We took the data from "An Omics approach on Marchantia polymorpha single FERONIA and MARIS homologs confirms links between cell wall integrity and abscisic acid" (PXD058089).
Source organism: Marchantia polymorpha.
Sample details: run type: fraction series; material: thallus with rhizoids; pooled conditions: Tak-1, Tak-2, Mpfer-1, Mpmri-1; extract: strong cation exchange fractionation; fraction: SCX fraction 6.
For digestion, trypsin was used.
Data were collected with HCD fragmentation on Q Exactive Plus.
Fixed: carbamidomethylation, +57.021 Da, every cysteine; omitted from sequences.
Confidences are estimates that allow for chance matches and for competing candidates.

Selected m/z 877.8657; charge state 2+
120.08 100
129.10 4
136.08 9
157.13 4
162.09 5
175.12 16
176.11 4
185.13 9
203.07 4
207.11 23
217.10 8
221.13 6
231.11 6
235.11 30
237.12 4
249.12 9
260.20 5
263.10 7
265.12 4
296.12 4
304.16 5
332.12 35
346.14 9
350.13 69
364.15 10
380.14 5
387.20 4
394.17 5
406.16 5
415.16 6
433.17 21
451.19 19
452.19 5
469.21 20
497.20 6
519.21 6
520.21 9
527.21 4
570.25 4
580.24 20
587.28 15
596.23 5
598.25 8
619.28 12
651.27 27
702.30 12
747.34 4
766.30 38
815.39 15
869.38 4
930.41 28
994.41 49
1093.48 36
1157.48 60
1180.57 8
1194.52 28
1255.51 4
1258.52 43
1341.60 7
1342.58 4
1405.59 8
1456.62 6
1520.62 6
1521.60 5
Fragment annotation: 175.12 y1 +R, 304.16 y2 +E, 451.19 y3 +M[+15.9949], 580.24 y4 +E, 651.27 y5 +A, 766.30 y6 +D, 994.41 y8 +DL, 1157.48 y9 +Y, 1258.52 y10 +T, 1405.59 y11 +F, 1520.62 y12 +D, 235.11 b2 +FS, 350.13 b3 +D, 497.20 b4 +F, 598.25 b5 +T, 387.20 y3-64, 587.28 y5-64, 702.30 y6-64, 815.39 y7-64, 930.41 y8-64, 1093.48 y9-64, 1194.52 y10-64, 1341.60 y11-64, 1456.62 y12-64, 217.10 b2-18, 332.12 b3-18, 207.11 a2, 469.21 a4, 570.25 a5, 203.07 internal SD, 221.13 internal FT-28, 231.11 internal FT-18, 237.12 internal TY-28, 249.12 internal FT, 263.10 internal DF, 265.12 internal TY, 346.14 internal DFT-18, 364.15 internal DFT, 380.14 internal TYD, 527.21 internal DFTY, 120.08 Imm-F, 136.08 Imm-Y
Likeliest peptide: FSDFTYDLDAEM[+15.9949]ER, 99%
Calculated mass: 1753.7141 Da
Mass error: +1.5 ppm
Cleavages seen: 11 of 13
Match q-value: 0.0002
Protein's organism: Marchantia polymorpha
Neutral mass: 1753.717 Da
Stretches of unproven order: F1-S2, D7-L8